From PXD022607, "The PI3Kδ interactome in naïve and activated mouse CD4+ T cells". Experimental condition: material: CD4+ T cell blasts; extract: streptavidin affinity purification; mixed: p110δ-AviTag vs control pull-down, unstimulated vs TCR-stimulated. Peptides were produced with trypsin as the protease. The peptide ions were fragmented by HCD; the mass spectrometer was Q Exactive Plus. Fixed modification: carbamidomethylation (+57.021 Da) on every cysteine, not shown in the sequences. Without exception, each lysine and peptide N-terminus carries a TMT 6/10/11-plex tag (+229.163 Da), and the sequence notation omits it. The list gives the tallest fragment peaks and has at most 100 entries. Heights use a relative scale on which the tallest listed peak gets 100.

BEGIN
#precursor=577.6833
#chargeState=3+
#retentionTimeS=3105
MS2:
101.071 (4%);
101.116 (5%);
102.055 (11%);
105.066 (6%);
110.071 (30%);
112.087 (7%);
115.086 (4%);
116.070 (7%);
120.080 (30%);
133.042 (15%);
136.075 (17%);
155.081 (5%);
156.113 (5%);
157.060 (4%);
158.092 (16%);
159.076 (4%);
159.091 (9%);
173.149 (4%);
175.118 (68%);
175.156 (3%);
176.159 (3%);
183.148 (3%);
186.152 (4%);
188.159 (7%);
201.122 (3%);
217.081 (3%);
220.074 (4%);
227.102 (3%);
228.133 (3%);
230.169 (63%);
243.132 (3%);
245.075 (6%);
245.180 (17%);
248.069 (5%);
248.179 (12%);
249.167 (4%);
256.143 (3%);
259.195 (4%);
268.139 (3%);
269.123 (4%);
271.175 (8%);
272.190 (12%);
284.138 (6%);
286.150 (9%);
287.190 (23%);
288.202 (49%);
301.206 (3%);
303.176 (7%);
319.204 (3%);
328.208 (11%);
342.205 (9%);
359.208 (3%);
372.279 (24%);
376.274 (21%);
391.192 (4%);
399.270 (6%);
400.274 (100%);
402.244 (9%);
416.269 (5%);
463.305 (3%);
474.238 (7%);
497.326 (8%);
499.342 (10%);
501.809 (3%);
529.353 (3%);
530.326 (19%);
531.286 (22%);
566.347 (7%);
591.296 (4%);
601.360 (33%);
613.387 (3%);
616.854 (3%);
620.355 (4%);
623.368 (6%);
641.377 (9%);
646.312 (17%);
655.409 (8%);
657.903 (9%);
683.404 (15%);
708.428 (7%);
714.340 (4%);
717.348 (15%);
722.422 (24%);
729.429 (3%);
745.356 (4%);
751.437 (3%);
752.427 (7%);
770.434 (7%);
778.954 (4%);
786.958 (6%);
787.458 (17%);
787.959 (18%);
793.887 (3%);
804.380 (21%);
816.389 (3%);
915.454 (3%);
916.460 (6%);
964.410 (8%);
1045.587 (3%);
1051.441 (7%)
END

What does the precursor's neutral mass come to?
Taking the proton mass 1.00728 off the m/z and then multiplying by 3 gives 1730.028 Da.

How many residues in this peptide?
Length: 11 residues.

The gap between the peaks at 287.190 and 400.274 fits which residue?
Difference 113.084, in line with leucine or isoleucine (L/I) (residue mass 113.084).

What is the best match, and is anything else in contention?
GLVTEKDLELR
Reliability: 99%

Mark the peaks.
400.274 = b2; 175.118 = y1; 230.169 = whole tag; 288.202 = y2; 601.360 = b7²⁺; 722.422 = b9²⁺; 372.279 = a2; 287.190 = b1; 530.326 = y4; 158.092 = y1-NH3; 102.055 = E immonium; 499.342 = b3; 657.903 = b8²⁺; 271.175 = y2-NH3; 112.087 = R-NH3 immonium; 259.195 = a1; 729.429 = b5; 501.809 = y6²⁺; 616.854 = y8²⁺

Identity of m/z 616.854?
m/z 616.854, ion y8²⁺, the last 8 residues (TEKDLELR), charge 2+.

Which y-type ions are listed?
y1, y2, y4, y6 and y8.

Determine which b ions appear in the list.
b1, b2, b3, b5, b7, b8 and b9.